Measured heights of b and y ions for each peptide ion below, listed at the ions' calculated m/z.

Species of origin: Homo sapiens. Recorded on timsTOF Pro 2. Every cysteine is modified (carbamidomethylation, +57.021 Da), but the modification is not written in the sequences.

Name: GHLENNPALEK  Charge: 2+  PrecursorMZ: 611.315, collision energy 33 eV
{276.16, 27.7} = y2
{308.17, 36.4} = b3
{389.24, 41.3} = y3
{437.21, 28.8} = b4
{460.28, 39.1} = y4
{551.26, 42.9} = b5
{557.33, 45.1} = y5
{665.30, 30.4} = b6
{671.37, 36.4} = y6
{785.42, 5.4} = y7
{833.39, 41.8} = b8
{914.46, 48.9} = y8
{946.47, 100.0} = b9
{1027.54, 76.1} = y9
{1075.52, 42.4} = b10

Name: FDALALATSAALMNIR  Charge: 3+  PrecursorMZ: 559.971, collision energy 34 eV
{334.14, 92.2} = b3
{518.26, 84.4} = b5
{533.29, 63.3} = y4
{646.37, 85.5} = y5
{702.38, 37.8} = b7
{717.41, 100.0} = y6
{788.44, 64.5} = y7
{875.48, 68.9} = y8
{976.52, 55.6} = y9

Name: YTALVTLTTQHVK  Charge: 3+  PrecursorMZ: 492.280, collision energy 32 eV
{246.18, 27.8} = y2
{265.12, 18.0} = b2
{336.16, 39.5} = b3
{383.24, 35.0} = y3
{449.24, 20.7} = b4
{511.30, 28.6} = y4
{548.31, 27.8} = b5
{612.35, 100.0} = y5
{649.36, 28.6} = b6
{713.39, 75.2} = y6
{826.48, 28.6} = y7
{927.53, 69.9} = y8
{1026.59, 42.8} = y9
{1139.68, 22.9} = y10

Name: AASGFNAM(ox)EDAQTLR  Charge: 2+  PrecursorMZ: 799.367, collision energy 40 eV
{287.14, 38.6} = b4
{389.25, 42.4} = y3
{434.20, 27.7} = b5
{517.31, 65.2} = y4
{548.25, 39.1} = b6
{588.35, 47.8} = y5
{619.28, 84.8} = b7
{703.37, 100.0} = y6
{766.32, 36.4} = b8
{832.42, 36.4} = y7
{979.45, 45.7} = y8
{1010.39, 25.0} = b10
{1050.49, 59.2} = y9
{1164.53, 35.9} = y10
{1209.48, 4.9} = b12
{1310.53, 21.7} = b13
{1311.60, 10.3} = y11
{1368.62, 34.8} = y12
{1455.65, 4.9} = y13
{1526.69, 4.9} = y14

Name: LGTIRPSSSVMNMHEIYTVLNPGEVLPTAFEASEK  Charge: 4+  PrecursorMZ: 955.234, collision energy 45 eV
{363.19, 53.1} = y3
{434.22, 36.5} = y4
{490.24, 45.0} = y9^2
{541.35, 46.9} = b5
{546.78, 49.3} = y10^2
{563.27, 28.0} = y5
{622.33, 55.9} = b12^2
{710.34, 41.2} = y6
{737.87, 63.5} = y14^2
{781.37, 40.7} = y7
{820.90, 38.4} = b15^2
{877.44, 38.9} = b16^2
{899.49, 38.9} = b9
{951.50, 37.9} = y18^2
{958.97, 24.2} = b17^2
{979.47, 100.0} = y9
{1009.50, 57.3} = b18^2
{1059.03, 56.4} = b19^2
{1092.56, 4.7} = y10
{1115.57, 51.2} = b20^2
{1129.60, 4.3} = b11
{1172.59, 54.1} = b21^2
{1191.63, 20.8} = y11
{1222.62, 43.6} = y22^2
{1243.65, 13.3} = b12
{1314.15, 40.3} = b24^2
{1377.69, 25.6} = y13